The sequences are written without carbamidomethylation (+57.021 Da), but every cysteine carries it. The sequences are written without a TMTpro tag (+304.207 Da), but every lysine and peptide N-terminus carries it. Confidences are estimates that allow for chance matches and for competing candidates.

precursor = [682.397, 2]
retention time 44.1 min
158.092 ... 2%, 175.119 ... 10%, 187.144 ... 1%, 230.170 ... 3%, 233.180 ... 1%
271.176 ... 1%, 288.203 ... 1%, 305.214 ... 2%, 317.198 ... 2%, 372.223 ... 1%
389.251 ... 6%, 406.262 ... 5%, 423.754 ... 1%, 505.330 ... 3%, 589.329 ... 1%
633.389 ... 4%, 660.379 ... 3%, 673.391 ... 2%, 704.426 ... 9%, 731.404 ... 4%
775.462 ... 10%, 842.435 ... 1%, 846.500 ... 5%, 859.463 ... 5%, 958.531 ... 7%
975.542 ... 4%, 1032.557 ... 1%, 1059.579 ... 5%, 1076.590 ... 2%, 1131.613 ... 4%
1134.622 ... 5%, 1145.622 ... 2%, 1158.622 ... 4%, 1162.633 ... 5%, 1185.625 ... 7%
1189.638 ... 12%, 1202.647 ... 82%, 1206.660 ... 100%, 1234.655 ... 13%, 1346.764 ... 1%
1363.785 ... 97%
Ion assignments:
1363.785: precursor
775.462: b5
175.119: y1
704.426: b4
958.531: y9
389.251: y3
859.463: y8
406.262: b1
846.500: b6
633.389: b3
975.542: b7
731.404: y7
505.330: b2
673.391: precursor-H2O^2+
1076.590: b8
305.214: intact tag
158.092: y1-NH3
271.176: y2-NH3
589.329: y5
288.203: y2
372.223: y3-NH3
842.435: y8-NH3
Sequence: TVQAAAETLR (99%)
Chemical formula: C52[13C]7H103N15[15N]2O19
Theoretical neutral mass: 1362.7792 Da
Backbone bonds with an ion: 9 of 9
Species: Rattus norvegicus
Observed mass: 1362.779 Da

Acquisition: Material from Rattus norvegicus was analysed. Digestion enzyme: trypsin. The mass spectrometer used for acquisition was Q Exactive HF.